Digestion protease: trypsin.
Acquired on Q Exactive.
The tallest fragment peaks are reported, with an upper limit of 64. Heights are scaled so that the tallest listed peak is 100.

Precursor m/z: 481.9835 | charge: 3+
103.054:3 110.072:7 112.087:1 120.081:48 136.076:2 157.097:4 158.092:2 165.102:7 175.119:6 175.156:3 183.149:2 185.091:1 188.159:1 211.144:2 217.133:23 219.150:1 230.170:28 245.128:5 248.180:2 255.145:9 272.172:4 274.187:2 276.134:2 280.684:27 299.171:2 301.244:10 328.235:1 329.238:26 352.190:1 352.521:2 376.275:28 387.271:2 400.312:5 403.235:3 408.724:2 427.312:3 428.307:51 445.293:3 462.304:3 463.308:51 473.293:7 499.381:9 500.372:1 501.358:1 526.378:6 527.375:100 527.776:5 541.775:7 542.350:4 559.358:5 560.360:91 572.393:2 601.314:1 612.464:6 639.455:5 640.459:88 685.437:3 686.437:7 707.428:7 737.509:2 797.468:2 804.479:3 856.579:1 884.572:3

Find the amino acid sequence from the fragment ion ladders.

Given a precursor m/z of 481.9835 and a charge of 3+, the neutral mass equals 1442.929 Da.

y series, C-terminal residue first, counted from water plus a proton (19.018):
y1 376.275: +357.257 = K(+229.16)
y2 463.308: +87.033 = S
y3 560.360: +97.052 = P
y4 707.428: +147.068 = F
y5 804.479: +97.051 = P
Going from the last y ion to the whole peptide (MH+): 639.46 = a gap (residues unknown)

b ions in order from the N-terminus, measured from a proton (1.007):
b1 329.238: +328.231 = V with the terminal +229.16
b2 428.307: +99.069 = V
b3 527.375: +99.068 = V
b4 640.459: +113.084 = L/I
b5 737.509: +97.050 = P
b6 884.572: +147.063 = F
Beyond the last b ion, up to the whole peptide (MH+, less water): 541.35 = a gap (residues unknown)

(tmt)-VVVLPFPSK(tmt), calculated mass 1442.927 Da, is the peptide that was matched. These steps cannot tell L from I.

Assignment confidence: 0.99
Annotated peaks: 376.275: y1+ | 463.308: y2+ | 560.360: y3+ | 280.684: y3++ | 707.428: y4+ | 804.479: y5+ | 329.238: b1+ | 428.307: b2+ | 527.375: b3+ | 640.459: b4+ | 737.509: b5+ | 884.572: b6+ | 445.293: y2-H2O+ | 542.350: y3-H2O+ | 272.172: y3-NH3++ | 301.244: a1+ | 400.312: a2+ | 499.381: a3+ | 612.464: a4+ | 856.579: a6+ | 157.097: internal PS-CO | 183.149: internal LP-CO | 185.091: internal PS | 211.144: internal LP | 217.133: internal PF-CO | 245.128: internal PF | 120.081: Imm-F | 230.170: intact tag